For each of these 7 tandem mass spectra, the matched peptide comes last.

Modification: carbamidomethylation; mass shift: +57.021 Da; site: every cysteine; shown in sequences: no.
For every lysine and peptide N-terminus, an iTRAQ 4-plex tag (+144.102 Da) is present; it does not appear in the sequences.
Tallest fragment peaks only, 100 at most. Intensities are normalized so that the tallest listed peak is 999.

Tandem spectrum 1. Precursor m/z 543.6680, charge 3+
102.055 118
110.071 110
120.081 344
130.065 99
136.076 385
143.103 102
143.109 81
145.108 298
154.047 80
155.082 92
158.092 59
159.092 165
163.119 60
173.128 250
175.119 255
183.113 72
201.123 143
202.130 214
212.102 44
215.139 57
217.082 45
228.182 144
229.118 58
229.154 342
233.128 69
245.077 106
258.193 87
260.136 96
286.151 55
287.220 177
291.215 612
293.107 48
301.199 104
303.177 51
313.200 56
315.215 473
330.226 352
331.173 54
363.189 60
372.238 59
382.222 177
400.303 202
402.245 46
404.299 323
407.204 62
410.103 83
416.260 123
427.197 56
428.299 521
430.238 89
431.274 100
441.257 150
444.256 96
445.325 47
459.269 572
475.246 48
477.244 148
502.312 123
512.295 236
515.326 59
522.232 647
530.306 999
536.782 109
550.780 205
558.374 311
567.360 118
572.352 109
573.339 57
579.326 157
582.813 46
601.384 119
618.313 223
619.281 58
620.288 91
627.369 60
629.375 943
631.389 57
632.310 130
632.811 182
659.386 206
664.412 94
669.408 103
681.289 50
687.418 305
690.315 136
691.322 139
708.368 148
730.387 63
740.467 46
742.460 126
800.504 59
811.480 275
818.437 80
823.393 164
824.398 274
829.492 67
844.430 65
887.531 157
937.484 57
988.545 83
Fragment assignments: {"229.15": "y2", "558.37": "y4", "687.42": "y5", "800.50": "y6", "887.53": "y7", "258.19": "b1", "315.22": "b2", "372.24": "b3", "459.27": "b4", "530.31": "b5", "629.38": "b6", "742.46": "b7", "829.49": "b8", "669.41": "y5-18", "441.26": "b4-18", "512.30": "b5-18", "811.48": "b8-18", "287.22": "a2", "431.27": "a4", "502.31": "a5", "601.38": "a6", "572.35": "int LEGK", "102.06": "imm E", "145.11": "tag ion"}
Potential peptides:
1) LGGSAVISLEGKPL, probability 0.99

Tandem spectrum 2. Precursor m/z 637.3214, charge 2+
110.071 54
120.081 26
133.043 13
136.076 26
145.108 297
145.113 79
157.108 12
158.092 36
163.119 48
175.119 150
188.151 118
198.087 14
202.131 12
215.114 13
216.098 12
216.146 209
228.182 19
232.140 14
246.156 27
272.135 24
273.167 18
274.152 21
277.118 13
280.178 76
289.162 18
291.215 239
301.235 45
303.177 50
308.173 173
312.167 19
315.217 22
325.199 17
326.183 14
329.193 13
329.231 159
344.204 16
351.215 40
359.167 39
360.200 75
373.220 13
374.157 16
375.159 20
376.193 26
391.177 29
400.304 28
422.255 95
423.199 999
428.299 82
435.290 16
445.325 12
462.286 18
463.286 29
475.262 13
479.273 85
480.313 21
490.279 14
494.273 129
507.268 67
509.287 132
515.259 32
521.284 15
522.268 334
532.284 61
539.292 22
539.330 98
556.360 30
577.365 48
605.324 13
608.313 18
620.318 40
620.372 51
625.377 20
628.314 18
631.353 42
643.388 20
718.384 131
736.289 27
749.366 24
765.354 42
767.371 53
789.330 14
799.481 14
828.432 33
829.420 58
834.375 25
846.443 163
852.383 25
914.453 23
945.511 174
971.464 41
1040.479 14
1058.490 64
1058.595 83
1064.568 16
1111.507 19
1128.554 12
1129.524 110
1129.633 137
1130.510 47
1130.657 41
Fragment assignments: {"291.22": "y1", "422.26": "y2", "509.29": "y3", "767.37": "y5", "971.46": "y7", "1058.49": "y8", "216.15": "b1", "303.18": "b2", "360.20": "b3", "507.27": "b4", "765.35": "b6", "852.38": "b7", "620.32": "y4-18", "749.37": "y5-18", "1040.48": "y8-18", "834.38": "b7-18", "188.15": "a1", "479.27": "a4", "628.31": "p-18^2", "120.08": "imm F", "145.11": "tag ion"}
Potential peptides:
1) ASGFEESMK, probability 0.99

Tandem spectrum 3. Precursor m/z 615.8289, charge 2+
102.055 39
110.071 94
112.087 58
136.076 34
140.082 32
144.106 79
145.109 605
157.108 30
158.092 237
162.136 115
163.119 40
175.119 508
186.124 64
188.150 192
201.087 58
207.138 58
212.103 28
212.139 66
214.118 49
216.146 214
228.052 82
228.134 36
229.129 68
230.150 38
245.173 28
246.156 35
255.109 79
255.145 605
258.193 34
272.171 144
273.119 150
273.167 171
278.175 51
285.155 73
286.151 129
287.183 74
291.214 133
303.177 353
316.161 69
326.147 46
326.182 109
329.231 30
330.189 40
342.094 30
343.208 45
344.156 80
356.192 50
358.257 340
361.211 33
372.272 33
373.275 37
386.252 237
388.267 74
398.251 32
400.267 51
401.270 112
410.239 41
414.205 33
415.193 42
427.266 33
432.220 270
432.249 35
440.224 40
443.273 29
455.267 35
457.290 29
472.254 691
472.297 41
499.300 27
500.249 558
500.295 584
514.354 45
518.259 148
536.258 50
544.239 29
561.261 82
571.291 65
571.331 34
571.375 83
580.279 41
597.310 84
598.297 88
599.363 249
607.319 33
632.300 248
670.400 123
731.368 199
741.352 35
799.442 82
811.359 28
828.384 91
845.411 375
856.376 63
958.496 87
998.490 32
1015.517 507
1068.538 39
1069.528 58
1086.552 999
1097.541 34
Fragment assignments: {"175.12": "y1", "246.16": "y2", "303.18": "y3", "432.22": "y4", "561.26": "y5", "632.30": "y6", "731.37": "y7", "845.41": "y8", "958.50": "y9", "1015.52": "y10", "216.15": "b1", "273.17": "b2", "386.25": "b3", "500.30": "b4", "599.36": "b5", "670.40": "b6", "799.44": "b7", "157.11": "y1-18", "158.09": "y1-17", "229.13": "y2-17", "286.15": "y3-17", "414.21": "y4-18", "415.19": "y4-17", "544.24": "y5-17", "828.38": "y8-17", "998.49": "y10-17", "188.15": "a1", "245.17": "a2", "358.26": "a3", "472.30": "a4", "607.32": "p-17^2", "186.12": "int NV-28", "201.09": "int AE", "214.12": "int NV", "228.13": "int LN", "285.16": "int GLN", "102.06": "imm E", "112.09": "imm R-17", "145.11": "tag ion"}
Potential peptides:
1) AGLNVAEEGAR, probability 0.99

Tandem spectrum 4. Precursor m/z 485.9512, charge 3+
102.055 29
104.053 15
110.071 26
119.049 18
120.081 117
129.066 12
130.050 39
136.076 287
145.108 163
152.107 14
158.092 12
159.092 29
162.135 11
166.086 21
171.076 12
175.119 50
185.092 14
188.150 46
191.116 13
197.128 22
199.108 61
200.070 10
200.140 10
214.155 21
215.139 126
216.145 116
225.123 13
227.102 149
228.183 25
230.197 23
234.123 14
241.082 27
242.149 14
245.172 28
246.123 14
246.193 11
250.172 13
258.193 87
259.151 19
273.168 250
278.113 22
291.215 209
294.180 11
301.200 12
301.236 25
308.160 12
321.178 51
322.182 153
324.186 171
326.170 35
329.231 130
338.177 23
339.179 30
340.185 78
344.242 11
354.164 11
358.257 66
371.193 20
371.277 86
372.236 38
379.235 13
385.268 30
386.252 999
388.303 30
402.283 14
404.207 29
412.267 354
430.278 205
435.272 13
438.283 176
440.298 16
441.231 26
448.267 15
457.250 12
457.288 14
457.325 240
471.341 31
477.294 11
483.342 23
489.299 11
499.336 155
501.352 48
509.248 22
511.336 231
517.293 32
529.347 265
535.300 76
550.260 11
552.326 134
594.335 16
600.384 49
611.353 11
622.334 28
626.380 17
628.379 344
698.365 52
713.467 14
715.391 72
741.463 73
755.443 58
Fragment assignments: {"291.22": "y1", "438.28": "y2", "552.33": "y3", "715.39": "y4", "258.19": "b1", "371.28": "b2", "499.34": "b3", "628.38": "b4", "741.46": "b5", "535.30": "y3-17", "698.37": "y4-17", "611.35": "b4-17", "230.20": "a1", "471.34": "a3", "600.38": "a4", "713.47": "a5", "371.19": "int LQE", "102.06": "imm E", "120.08": "imm F", "136.08": "imm Y", "145.11": "tag ion"}
Potential peptides:
1) ILQELYNFK, probability 0.99

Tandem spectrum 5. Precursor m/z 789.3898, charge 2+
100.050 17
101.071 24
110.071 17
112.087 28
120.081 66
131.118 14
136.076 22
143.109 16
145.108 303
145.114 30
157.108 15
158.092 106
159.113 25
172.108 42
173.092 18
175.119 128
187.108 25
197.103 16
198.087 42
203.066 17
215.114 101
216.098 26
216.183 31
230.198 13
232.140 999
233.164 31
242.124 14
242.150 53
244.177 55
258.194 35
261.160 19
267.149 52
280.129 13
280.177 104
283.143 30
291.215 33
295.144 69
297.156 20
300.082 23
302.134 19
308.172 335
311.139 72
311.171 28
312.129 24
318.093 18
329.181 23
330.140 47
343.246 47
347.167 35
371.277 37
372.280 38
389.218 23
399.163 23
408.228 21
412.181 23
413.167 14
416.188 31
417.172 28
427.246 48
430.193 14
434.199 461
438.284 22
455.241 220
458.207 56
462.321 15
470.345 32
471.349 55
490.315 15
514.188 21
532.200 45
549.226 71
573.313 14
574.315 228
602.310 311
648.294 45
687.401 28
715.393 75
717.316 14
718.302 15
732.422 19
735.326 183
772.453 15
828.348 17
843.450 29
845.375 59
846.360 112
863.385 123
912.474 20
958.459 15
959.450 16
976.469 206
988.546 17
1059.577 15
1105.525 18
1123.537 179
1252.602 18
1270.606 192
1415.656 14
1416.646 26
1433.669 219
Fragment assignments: {"175.12": "y1", "232.14": "y2", "347.17": "y3", "434.20": "y4", "549.23": "y5", "648.29": "y6", "735.33": "y7", "863.39": "y8", "976.47": "y9", "1123.54": "y10", "1270.61": "y11", "308.17": "b1", "455.24": "b2", "602.31": "b3", "715.39": "b4", "843.45": "b5", "157.11": "y1-18", "158.09": "y1-17", "215.11": "y2-17", "330.14": "y3-17", "416.19": "y4-18", "417.17": "y4-17", "532.20": "y5-17", "717.32": "y7-18", "718.30": "y7-17", "845.38": "y8-18", "846.36": "y8-17", "958.46": "y9-18", "959.45": "y9-17", "1105.53": "y10-18", "1252.60": "y11-18", "912.47": "b6-18", "280.18": "a1", "427.25": "a2", "574.32": "a3", "687.40": "a4", "159.11": "int SV-28", "187.11": "int SV", "198.09": "int QS-18", "203.07": "int DS", "216.10": "int QS", "233.16": "int FL-28", "242.15": "int LQ", "261.16": "int FL", "267.15": "int FF-28", "295.14": "int FF", "300.08": "int DSD-18", "302.13": "int SVD", "311.17": "int LQS-18", "318.09": "int DSD", "329.18": "int LQS", "389.22": "int FLQ", "408.23": "int FFL", "430.19": "int QSVD", "101.07": "imm Q", "112.09": "imm R-17", "120.08": "imm F", "136.08": "imm Y", "145.11": "tag ion"}
Potential peptides:
1) YFFLQSVDSDGR, probability 0.99

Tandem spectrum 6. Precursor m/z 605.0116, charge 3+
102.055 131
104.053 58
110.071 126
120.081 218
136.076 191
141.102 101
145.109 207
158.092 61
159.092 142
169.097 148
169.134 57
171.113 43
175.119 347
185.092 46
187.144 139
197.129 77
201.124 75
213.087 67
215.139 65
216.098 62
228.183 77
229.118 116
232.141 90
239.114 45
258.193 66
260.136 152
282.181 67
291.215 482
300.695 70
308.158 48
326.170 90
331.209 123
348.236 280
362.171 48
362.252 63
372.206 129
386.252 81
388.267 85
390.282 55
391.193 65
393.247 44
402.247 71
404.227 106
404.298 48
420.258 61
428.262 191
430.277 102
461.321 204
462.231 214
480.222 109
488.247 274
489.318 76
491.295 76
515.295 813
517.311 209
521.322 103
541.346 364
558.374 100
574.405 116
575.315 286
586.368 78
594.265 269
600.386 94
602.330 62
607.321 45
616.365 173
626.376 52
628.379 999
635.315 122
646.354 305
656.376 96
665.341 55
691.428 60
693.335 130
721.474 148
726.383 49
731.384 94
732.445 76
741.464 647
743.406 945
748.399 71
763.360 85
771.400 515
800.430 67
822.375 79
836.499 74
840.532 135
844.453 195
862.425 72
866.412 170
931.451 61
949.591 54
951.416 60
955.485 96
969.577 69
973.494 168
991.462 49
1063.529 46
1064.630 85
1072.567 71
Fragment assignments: {"175.12": "y1", "391.19": "y3", "462.23": "y4", "575.32": "y5", "646.35": "y6", "743.41": "y7", "372.21": "y7^2", "844.45": "y8", "973.49": "y9", "1072.57": "y10", "258.19": "b1", "386.25": "b2", "515.30": "b3", "628.38": "b4", "741.46": "b5", "840.53": "b6", "969.58": "b7", "158.09": "y1-17", "726.38": "y7-17", "955.49": "y9-18", "600.39": "a4", "282.18": "int PAL", "102.06": "imm E", "145.11": "tag ion"}
Potential peptides:
1) IQEIIVETPALASER, probability 0.99

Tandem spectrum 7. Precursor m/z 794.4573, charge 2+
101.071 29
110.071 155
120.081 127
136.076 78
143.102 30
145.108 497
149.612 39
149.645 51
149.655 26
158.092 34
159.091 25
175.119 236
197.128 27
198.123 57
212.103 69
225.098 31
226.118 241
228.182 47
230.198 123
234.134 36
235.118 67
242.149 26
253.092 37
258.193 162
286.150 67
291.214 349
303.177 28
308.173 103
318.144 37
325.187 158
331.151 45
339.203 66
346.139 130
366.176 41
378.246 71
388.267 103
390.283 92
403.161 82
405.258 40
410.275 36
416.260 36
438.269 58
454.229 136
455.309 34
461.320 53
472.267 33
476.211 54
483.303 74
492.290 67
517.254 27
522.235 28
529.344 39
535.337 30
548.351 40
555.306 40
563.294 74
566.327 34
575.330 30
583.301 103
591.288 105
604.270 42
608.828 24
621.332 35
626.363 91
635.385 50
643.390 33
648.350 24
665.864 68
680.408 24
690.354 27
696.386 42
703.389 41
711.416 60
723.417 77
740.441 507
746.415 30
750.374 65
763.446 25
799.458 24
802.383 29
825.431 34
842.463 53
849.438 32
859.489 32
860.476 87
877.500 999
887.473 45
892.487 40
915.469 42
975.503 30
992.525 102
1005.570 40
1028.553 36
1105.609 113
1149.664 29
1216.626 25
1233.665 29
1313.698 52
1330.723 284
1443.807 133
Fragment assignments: {"175.12": "y1", "303.18": "y2", "416.26": "y3", "529.34": "y4", "643.39": "y5", "740.44": "y6", "877.50": "y7", "992.53": "y8", "1105.61": "y9", "1233.67": "y10", "1330.72": "y11", "665.86": "y11^2", "258.19": "b1", "483.30": "b3", "711.42": "b5", "158.09": "y1-17", "286.15": "y2-17", "626.36": "y5-17", "723.42": "y6-17", "860.48": "y7-17", "975.50": "y8-17", "608.83": "y10-17^2", "1313.70": "y11-17", "230.20": "a1", "455.31": "a3", "198.12": "int PQ-28", "212.10": "int PN", "225.10": "int DH-28", "226.12": "int PQ", "235.12": "int HP", "242.15": "int QL", "253.09": "int DH", "325.19": "int PNL", "339.20": "int PQL", "366.18": "int LDH", "438.27": "int PNLI", "454.23": "int PQLD", "566.33": "int PNLIQ", "591.29": "int PQLDH", "101.07": "imm Q", "110.07": "imm H", "145.11": "tag ion"}
Potential peptides:
1) LPQLDHPNLIQR, probability 0.99

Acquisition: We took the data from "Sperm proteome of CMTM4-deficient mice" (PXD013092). organism=Mus musculus. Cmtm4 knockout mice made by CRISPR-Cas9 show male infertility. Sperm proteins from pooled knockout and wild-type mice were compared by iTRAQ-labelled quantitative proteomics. Sample conditions: material: sperm; itraq mix: Cmtm4 knockout and wild type. Protein digestion was performed with trypsin. Analysis was carried out on Q Exactive.